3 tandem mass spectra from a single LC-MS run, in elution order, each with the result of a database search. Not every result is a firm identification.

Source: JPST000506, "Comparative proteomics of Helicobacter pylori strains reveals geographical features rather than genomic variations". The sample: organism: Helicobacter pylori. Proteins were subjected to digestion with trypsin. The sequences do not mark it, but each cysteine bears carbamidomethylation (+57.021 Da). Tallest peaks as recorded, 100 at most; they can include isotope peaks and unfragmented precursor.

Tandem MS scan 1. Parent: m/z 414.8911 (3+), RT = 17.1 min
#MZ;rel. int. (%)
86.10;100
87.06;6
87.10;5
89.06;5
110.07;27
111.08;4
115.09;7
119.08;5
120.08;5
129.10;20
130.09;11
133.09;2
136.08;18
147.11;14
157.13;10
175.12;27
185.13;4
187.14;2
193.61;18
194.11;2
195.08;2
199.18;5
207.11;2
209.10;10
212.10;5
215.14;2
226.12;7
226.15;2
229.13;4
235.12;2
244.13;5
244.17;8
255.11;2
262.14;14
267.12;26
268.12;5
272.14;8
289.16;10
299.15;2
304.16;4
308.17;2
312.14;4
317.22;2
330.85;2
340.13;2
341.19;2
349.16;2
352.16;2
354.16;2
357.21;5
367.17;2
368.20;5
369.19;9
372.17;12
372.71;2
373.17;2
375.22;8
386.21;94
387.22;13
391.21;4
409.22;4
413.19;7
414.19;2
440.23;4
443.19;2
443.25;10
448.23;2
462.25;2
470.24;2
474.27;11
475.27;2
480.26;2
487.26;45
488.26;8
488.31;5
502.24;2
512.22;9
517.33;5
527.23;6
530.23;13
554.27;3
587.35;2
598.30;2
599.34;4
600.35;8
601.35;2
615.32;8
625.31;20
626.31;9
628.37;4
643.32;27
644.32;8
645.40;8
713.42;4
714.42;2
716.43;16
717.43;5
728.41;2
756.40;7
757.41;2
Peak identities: [(86.10, "L/I immonium"), (87.06, "N immonium"), (87.10, "L/I immonium 13C"), (110.07, "H immonium"), (111.08, "H immonium 13C"), (136.08, "Y immonium"), (175.12, "y1"), (187.14, "internal IT-CO"), (193.61, "y3(2+)"), (194.11, "y3(2+) 13C"), (207.11, "a2"), (209.10, "internal AH"), (212.10, "internal PN"), (215.14, "internal IT"), (244.13, "y4(2+)"), (272.14, "y2-NH3"), (289.16, "y2"), (357.21, "y6(2+)"), (367.17, "internal AHAS"), (368.20, "y3-H2O"), (369.19, "y3-NH3"), (372.17, "b3"), (373.17, "b3 13C"), (386.21, "y3"), (387.22, "y3 13C"), (409.22, "precursor-NH3(3+)"), (470.24, "y4-NH3"), (487.26, "y4"), (488.26, "y4 13C"), (502.24, "a5"), (512.22, "b5-H2O"), (530.23, "b5"), (600.35, "y5"), (601.35, "y5 13C"), (615.32, "a6"), (625.31, "b6-H2O"), (626.31, "b6-H2O 13C"), (643.32, "b6"), (644.32, "b6 13C"), (728.41, "a7"), (756.40, "b7"), (757.41, "b7 13C")]
Best hit: YAHASLITPNR
Estimated probability: 99%
Precursor error: -0.2 ppm
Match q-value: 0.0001

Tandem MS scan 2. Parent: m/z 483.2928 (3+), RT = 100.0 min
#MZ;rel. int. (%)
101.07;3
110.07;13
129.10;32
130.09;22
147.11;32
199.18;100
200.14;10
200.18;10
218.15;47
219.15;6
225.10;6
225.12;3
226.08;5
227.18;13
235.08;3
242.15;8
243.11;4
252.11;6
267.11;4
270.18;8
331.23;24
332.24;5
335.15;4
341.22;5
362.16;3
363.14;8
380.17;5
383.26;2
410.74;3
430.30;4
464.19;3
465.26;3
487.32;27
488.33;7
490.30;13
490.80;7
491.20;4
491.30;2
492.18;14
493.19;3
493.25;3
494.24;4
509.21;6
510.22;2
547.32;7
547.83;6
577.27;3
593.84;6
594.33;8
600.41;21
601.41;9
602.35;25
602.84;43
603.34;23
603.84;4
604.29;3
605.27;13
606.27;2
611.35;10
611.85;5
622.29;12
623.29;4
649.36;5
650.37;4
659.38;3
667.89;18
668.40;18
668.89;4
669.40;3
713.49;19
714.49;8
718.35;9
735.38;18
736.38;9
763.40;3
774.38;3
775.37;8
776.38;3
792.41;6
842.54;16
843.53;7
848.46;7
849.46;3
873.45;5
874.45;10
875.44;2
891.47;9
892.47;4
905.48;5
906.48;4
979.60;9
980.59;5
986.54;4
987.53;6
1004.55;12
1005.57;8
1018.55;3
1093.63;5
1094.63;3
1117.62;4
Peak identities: [(101.07, "Q immonium"), (110.07, "H immonium"), (129.10, "y1-H2O"), (130.09, "y1-NH3"), (147.11, "y1"), (199.18, "a2"), (200.14, "y2-H2O"), (200.18, "a2 13C"), (218.15, "y2"), (219.15, "y2 13C"), (227.18, "b2"), (242.15, "internal IQ"), (243.11, "internal QN"), (252.11, "internal NH"), (267.11, "internal HE"), (270.18, "internal IGV"), (331.23, "y3"), (332.24, "y3 13C"), (341.22, "internal GVIA"), (380.17, "internal QNH"), (383.26, "internal IIGV"), (430.30, "y4"), (487.32, "y5"), (488.33, "y5 13C"), (490.30, "y9(2+)"), (490.80, "y9(2+) 13C"), (491.30, "y9(2+) 13C2"), (493.25, "internal IQNH"), (494.24, "internal NHEI"), (509.21, "internal QNHE"), (510.22, "internal QNHE 13C"), (547.32, "y10(2+)"), (547.83, "y10(2+) 13C"), (600.41, "y6"), (601.41, "y6 13C"), (602.35, "y11-H2O(2+)"), (602.84, "y11-NH3(2+)"), (603.34, "y11-NH3(2+) 13C"), (603.84, "y11-NH3(2+) 13C2"), (611.35, "y11(2+)"), (611.85, "y11(2+) 13C"), (659.38, "y12-NH3(2+)"), (667.89, "y12(2+)"), (668.40, "y12(2+) 13C"), (668.89, "y12(2+) 13C2"), (713.49, "y7"), (714.49, "y7 13C"), (718.35, "b6-NH3"), (735.38, "b6"), (736.38, "b6 13C"), (842.54, "y8"), (843.53, "y8 13C"), (848.46, "b7"), (849.46, "b7 13C"), (979.60, "y9"), (1093.63, "y10"), (1094.63, "y10 13C")]
Best hit: IIQNHEIIGVIAK
Estimated probability: 99%
Precursor error: +0.5 ppm
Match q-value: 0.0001

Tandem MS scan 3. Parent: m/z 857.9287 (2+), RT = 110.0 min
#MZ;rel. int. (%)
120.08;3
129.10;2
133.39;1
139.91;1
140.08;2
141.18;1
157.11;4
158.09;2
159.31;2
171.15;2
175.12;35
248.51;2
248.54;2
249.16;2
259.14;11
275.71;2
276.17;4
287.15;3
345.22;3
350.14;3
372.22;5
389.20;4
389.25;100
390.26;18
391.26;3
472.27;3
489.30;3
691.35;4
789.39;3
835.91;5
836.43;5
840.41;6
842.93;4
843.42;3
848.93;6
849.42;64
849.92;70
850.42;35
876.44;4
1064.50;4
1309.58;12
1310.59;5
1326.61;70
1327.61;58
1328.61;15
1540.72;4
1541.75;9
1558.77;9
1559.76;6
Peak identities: [(120.08, "F immonium"), (157.11, "y1-H2O"), (158.09, "y1-NH3"), (175.12, "y1"), (259.14, "y2-NH3"), (276.17, "y2"), (287.15, "b2-NH3"), (350.14, "internal SFD"), (372.22, "y3-NH3"), (389.25, "y3"), (390.26, "y3 13C"), (391.26, "y3 13C2"), (789.39, "b8"), (848.93, "precursor-H2O(2+)"), (849.42, "precursor-NH3(2+)"), (849.92, "precursor-NH3(2+) 13C"), (850.42, "precursor-NH3(2+) 13C2"), (876.44, "b9"), (1064.50, "b11"), (1309.58, "b13-NH3"), (1310.59, "b13-NH3 13C"), (1326.61, "b13"), (1327.61, "b13 13C"), (1328.61, "b13 13C2"), (1540.72, "b15"), (1541.75, "y15-NH3"), (1558.77, "y15"), (1559.76, "y15 13C")]
Best hit: RFGGVSNASTSFDITR
Estimated probability: 45%
Competing matches: RFGGVSNASTSFDLTR (prob. 45%)